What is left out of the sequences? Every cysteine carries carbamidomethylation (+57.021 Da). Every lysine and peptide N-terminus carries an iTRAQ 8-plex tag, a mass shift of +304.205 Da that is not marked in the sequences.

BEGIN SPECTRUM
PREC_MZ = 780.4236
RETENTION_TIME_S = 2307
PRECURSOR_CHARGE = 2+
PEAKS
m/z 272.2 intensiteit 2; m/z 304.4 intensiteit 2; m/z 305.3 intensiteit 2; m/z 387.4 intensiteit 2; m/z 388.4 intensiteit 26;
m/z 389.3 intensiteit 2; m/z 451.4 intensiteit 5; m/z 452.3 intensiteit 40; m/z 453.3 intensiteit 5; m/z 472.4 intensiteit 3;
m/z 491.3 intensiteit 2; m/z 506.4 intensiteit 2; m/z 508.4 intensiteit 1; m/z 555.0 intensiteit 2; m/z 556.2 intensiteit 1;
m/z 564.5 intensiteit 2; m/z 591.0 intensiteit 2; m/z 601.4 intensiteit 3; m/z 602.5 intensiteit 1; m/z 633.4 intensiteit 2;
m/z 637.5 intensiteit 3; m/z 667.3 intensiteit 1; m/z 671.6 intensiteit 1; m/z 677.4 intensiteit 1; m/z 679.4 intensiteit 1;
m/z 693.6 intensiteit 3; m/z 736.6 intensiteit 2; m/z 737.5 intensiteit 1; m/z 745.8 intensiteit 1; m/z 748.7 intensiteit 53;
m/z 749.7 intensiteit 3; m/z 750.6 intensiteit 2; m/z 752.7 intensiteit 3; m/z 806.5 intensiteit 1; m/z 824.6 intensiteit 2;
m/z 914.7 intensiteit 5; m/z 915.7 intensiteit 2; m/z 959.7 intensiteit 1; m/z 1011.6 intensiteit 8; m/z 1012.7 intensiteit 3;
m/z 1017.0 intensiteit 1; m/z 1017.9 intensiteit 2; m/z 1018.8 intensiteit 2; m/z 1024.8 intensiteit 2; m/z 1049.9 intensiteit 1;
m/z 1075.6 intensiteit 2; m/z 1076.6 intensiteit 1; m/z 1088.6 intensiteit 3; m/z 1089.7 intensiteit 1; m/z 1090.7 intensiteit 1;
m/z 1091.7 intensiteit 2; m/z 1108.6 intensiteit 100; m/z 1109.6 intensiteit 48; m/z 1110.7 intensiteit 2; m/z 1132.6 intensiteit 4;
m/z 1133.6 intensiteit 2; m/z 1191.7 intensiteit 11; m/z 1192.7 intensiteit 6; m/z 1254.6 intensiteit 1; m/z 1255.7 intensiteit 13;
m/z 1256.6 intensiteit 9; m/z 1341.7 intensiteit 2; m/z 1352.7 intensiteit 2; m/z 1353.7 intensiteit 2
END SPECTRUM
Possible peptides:
  M[+15.9949]PPPSEELLAR (0.95)
PTMs: oxidation on M1
Chemical formula: C61[13C]7H114N17[15N]O21S
Share of listed intensity explained: 53%
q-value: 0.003
Precursor neutral mass: 1558.833 Da
Assigned peaks: y4 472.4, y5 601.4, y8 914.7, y9 1011.6, y10 1108.6, y10++ 555.0, b1 452.3, b7 1088.6, y10-NH3 1091.7, b1 isotope 453.3, y5 isotope 602.5, y8 isotope 915.7, y9 isotope 1012.7, b7 isotope 1089.7, y10 isotope 1109.6

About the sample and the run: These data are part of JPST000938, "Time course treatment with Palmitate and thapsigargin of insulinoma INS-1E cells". Species of origin: Rattus rattus. Digest: trypsin. Peptides were fragmented with CID and the spectra were recorded on LTQ Orbitrap Velos. Fragment masses are of low resolution, good to about 0.5 m/z.